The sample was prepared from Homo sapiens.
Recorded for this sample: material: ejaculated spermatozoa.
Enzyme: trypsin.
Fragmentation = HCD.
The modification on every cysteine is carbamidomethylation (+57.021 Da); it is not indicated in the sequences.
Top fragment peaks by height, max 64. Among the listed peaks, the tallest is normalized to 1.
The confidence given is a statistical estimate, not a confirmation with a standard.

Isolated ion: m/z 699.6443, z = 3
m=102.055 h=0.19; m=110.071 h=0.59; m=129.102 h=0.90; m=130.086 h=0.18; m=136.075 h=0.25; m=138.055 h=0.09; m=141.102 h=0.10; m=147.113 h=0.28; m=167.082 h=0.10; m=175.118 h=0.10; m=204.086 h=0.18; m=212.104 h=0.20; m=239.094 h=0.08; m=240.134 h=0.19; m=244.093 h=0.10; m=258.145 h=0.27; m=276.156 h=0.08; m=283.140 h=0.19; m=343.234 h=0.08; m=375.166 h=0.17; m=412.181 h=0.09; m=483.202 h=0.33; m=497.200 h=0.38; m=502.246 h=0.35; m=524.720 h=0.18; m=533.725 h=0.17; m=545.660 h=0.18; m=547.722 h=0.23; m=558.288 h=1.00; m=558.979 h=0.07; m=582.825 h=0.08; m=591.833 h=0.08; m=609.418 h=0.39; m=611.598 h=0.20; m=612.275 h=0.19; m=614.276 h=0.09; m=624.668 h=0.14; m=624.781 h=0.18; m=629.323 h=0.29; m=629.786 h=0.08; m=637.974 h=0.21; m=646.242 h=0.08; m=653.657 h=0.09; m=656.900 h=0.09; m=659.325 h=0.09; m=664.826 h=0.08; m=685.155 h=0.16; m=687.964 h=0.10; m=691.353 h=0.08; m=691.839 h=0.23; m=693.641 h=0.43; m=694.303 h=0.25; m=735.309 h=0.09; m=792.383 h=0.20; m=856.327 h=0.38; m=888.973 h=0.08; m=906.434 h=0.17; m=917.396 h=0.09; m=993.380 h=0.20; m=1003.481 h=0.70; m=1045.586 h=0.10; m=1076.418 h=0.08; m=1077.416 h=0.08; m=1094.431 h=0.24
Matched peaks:
147.113 → y1
276.156 → y2
558.288 → y5
629.323 → y6
792.383 → y7
906.434 → y8
1003.481 → y9
502.246 → y9++
856.327 → b7
993.380 → b8
497.200 → b8++
1094.431 → b9
547.722 → b9++
129.102 → y1-H2O
130.086 → y1-NH3
258.145 → y2-H2O
1076.418 → b9-H2O
1077.416 → b9-NH3
693.641 → parent-H2O+++
212.104 → int PN
240.134 → int APA
244.093 → int NE
283.140 → int PAN
375.166 → int PNY
412.181 → int PANE
102.055 → immonium E
110.071 → immonium H
136.075 → immonium Y
Candidate sequences: {"[Gln->pyro-Glu]-QEEKNEDHTPNYAPANEK": "firm"}
PTMs: cyclisation to pyroglutamate on the N-terminus
Mass error: +1.3 ppm
Bond coverage: 9 of 17
Species: Homo sapiens
Precursor neutral mass: 2095.911 Da